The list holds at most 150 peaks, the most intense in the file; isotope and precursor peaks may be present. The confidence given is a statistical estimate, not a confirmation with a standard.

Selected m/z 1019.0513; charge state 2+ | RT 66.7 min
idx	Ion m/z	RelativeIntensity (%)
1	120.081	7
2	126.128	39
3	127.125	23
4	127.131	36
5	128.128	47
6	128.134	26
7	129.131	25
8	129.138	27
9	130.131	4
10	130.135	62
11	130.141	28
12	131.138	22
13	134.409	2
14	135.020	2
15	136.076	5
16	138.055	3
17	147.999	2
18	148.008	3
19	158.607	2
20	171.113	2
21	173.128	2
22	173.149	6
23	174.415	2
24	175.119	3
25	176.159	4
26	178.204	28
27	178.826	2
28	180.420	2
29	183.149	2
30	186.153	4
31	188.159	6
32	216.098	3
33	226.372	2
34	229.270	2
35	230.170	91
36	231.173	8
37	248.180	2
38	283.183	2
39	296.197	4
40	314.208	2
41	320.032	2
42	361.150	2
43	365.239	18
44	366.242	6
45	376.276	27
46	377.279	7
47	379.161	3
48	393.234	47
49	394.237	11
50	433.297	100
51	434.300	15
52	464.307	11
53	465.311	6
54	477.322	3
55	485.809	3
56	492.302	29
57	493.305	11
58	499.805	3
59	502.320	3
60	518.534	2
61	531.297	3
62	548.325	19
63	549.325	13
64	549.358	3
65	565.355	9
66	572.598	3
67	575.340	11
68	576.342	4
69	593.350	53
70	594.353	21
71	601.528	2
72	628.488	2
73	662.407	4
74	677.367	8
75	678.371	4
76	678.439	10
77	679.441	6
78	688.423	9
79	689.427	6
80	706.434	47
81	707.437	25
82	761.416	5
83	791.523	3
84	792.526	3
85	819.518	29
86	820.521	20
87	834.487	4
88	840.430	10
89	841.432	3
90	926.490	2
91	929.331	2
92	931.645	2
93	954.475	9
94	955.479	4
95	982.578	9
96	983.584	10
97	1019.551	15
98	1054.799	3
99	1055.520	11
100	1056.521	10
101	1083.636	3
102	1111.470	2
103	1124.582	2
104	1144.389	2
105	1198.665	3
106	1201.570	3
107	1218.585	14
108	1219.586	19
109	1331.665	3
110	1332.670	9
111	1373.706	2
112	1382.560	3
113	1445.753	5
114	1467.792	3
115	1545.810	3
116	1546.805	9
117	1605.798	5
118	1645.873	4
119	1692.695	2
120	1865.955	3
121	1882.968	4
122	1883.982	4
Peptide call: (+229.16)-YVTLIYTNYEN(+0.98)GK(+229.16)
Reliability: very strong
Modifications: a TMT 6/10/11-plex tag on the N-terminus, deamidation on N11 and a TMT 6/10/11-plex tag on K13; Formula: C89[13C]8H147N17[15N]2O28; Monoisotopic mass: 2036.0872 Da; Explained intensity: 84%; Bond coverage: 12 of 12; Source protein: Glutathione S-transferase P 1 (Gstp1, P19157); Residues: 104-116; Protein's organism: Mus musculus; Precursor neutral mass: 2036.088 Da
Peak assignments: 126.128 reporter ion, 127.125 reporter ion, 127.131 reporter ion, 128.128 reporter ion, 128.134 reporter ion, 129.131 reporter ion, 129.138 reporter ion, 130.131 reporter ion, 130.135 reporter ion, 130.141 reporter ion, 131.138 reporter ion, 136.076 Imm-Y, 216.098 internal TN, 230.170 whole tag, 231.173 whole tag+i, 296.197 internal VTL-H2O, 314.208 internal VTL, 361.150 internal YTN-H2O, 365.239 a1, 366.242 a1+i, 376.276 y1, 377.279 y1+i, 379.161 internal YTN, 393.234 b1, 394.237 b1+i, 433.297 y2, 434.300 y2+i, 464.307 a2, 465.311 a2+i, 492.302 b2, 493.305 b2+i, 531.297 y3-NH3, 548.325 y3, 549.325 y3+i, 565.355 a3, 575.340 b3-H2O, 576.342 b3-H2O+i, 593.350 b3, 594.353 b3+i, 677.367 y4, 678.371 y4+i, 678.439 a4, 679.441 a4+i, 688.423 b4-H2O, 689.427 b4-H2O+i, 706.434 b4, 707.437 b4+i, 791.523 a5, 792.526 a5+i, 819.518 b5, 820.521 b5+i, 840.430 y5, 841.432 y5+i, 954.475 y6, 955.479 y6+i, 982.578 b6, 983.584 b6+i, 1055.520 y7, 1056.521 y7+i, 1083.636 b7, 1218.585 y8, 1219.586 y8+i, 1331.665 y9, 1545.810 y11

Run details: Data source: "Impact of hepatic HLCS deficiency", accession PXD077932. The origin of the sample is Mus musculus. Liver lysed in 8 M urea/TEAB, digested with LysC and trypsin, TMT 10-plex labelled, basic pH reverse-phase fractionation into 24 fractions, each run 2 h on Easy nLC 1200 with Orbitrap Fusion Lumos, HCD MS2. Sample details: run type: fraction series; material: liver; genotype: Hlcs floxed; time: 24 h fasted; tmt mix: eGFP-injected control and iCre-injected Hlcs liver knockout; fraction: 9. Digestion: trypsin. These are HCD spectra acquired on Orbitrap Fusion Lumos.